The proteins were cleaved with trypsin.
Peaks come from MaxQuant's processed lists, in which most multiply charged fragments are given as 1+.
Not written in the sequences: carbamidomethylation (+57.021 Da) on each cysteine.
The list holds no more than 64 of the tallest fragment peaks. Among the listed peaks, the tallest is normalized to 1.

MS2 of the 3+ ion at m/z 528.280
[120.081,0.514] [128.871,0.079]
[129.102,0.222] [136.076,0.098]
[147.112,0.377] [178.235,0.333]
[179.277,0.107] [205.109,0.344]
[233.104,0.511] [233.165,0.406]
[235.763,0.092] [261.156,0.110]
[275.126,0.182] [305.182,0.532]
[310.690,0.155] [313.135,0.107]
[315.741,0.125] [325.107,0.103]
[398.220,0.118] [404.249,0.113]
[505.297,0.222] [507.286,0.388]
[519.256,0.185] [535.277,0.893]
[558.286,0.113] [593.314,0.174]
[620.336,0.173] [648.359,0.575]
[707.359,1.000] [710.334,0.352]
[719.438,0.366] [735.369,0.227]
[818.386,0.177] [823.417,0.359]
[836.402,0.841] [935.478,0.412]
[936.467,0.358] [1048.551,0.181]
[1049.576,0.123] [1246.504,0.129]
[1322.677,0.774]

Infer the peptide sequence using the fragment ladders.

Precursor at m/z 528.280 and 3+, hence neutral mass 1581.818 Da.

y ions in order from the C-terminus, measured from water plus a proton (19.018):
y1 147.112: +128.094 = K
y3 305.182: +158.070 = a gap, perhaps A + S, or G + T
y4 404.249: +99.067 = V
y5 505.297: +101.048 = T
y6 620.336: +115.039 = D
y7 707.359: +87.023 = S
y8 836.402: +129.043 = E
y9 935.478: +99.076 = V
y10 1048.551: +113.073 = L/I
y12 1322.677: +274.126 = a mass that would fit H + H
Delta (MH+ - last y): 260.15 = a gap, perhaps F + L/I

b series (read from the N-terminus; start 1.007, a proton):
b2 261.156: +260.149 = a gap, perhaps F + L/I
b3 398.220: +137.064 = H
b4 535.277: +137.057 = H
b5 648.359: +113.082 = L/I

Partial sequence: {260.149}HHLVESDTV{158.070}K. Mass does not tell L from I, so L stands for either.

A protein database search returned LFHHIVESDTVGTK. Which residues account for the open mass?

LF weighs 260.152, for the gap of 260.149.
GT weighs 158.069, for the gap of 158.070.
Its calculated mass is 1581.815 Da, and the precursor gives 1581.818.

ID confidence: 0.99
Fragment annotation: imm(F) at 120.081; y_1-H2O at 129.102; y_1 at 147.112; a_2 at 233.165; b_2 at 261.156; int. HH at 275.126; y_3 at 305.182; b_3 at 398.220; y_4 at 404.249; y_5 at 505.297; a_4 at 507.286; b_4 at 535.277; y_11²⁺ at 593.314; y_6 at 620.336; b_5 at 648.359; y_7 at 707.359; y_13²⁺ at 735.369; y_8-H2O at 818.386; y_8 at 836.402; y_9 at 935.478; y_10 at 1048.551; y_12 at 1322.677